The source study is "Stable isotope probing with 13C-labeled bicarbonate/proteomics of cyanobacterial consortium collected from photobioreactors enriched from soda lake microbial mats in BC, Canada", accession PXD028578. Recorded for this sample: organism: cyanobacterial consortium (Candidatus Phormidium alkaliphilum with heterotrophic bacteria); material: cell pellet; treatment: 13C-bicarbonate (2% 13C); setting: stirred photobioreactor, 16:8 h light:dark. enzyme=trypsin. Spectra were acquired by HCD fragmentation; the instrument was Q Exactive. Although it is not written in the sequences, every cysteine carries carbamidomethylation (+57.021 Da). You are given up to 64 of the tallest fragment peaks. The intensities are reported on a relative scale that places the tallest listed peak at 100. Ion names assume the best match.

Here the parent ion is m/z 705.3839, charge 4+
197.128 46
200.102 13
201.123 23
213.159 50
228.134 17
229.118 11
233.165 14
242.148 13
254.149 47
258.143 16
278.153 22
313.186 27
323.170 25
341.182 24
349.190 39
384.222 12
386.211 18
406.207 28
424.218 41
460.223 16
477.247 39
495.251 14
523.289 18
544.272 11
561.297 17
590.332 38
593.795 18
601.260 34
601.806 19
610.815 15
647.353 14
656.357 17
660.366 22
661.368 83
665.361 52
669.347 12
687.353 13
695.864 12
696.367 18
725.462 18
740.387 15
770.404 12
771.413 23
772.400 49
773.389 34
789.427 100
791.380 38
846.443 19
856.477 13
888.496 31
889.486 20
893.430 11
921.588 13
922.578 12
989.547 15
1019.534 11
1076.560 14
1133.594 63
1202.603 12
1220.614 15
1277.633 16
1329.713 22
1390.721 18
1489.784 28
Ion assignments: y2 at 278.153 | y3 at 349.190 | y4 at 477.247 | y5 at 590.332 | y6 at 661.368 | y7 at 789.427 | y8 at 888.496 | y9 at 989.547 | y13 at 1329.713 | y13(2+) at 665.361 | b2 at 213.159 | b8 at 856.477 | b9 at 1019.534 | b10 at 1133.594 | b11 at 1220.614 | b11(2+) at 610.815 | b13 at 1390.721 | b13(2+) at 695.864 | b14 at 1489.784 | y4-NH3 at 460.223 | y7-NH3 at 772.400 | y13-H2O(2+) at 656.357 | b11-H2O at 1202.603 | b11-H2O(2+) at 601.806 | b13-NH3(2+) at 687.353 | int(VP) at 197.128 | int(QA) at 200.102 | int(SL) at 201.123 | int(VQ) at 228.134 | int(LN(+0.98)) at 229.118 | int(IQ) at 242.148 | int(GVP) at 254.149 | int(KE) at 258.143 | int(QAI) at 313.186 | int(PVGS) at 341.182 | int(AIQA) at 384.222 | b13(2+) isotope at 696.367
First choice: VLN(+0.98)GLKETYNSLGVPVGSTVQAIQAMK
Est. probability: 75%